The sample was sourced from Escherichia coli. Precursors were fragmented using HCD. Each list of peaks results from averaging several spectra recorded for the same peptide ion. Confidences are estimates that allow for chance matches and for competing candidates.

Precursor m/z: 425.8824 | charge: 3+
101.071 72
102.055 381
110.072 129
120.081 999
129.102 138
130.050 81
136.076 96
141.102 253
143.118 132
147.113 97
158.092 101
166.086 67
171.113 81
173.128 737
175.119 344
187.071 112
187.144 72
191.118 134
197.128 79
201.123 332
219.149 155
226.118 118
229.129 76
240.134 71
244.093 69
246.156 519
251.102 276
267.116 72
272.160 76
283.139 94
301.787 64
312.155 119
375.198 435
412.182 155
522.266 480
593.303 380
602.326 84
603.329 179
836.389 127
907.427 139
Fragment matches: E immonium = 102.055, F immonium = 120.081, int. VA-CO = 143.118, y1-NH3 = 158.092, int. VA = 171.113, a2 = 173.128, y1 = 175.119, int. GE = 187.071, b2 = 201.123, int. PAG = 226.118, y2-NH3 = 229.129, int. APA = 240.134, int. GGE = 244.093, y2 = 246.156, b3 = 272.160, int. PAGG = 283.139, y3 = 375.198, int. PAGGE = 412.182, y4 = 522.266, y5 = 593.303, y8 = 836.389, y9 = 907.427
Peptide: TVAPAGGEAFEAR, confident
Chemical formula: C55H86N16O19; Monoisotopic mass: 1274.6255 Da; Matched intensity: 73%; Cleavages seen: 9 of 12; Protein: Cysteine--tRNA ligase (cysS, P21888); Location: 329-341; Protein's organism: Escherichia coli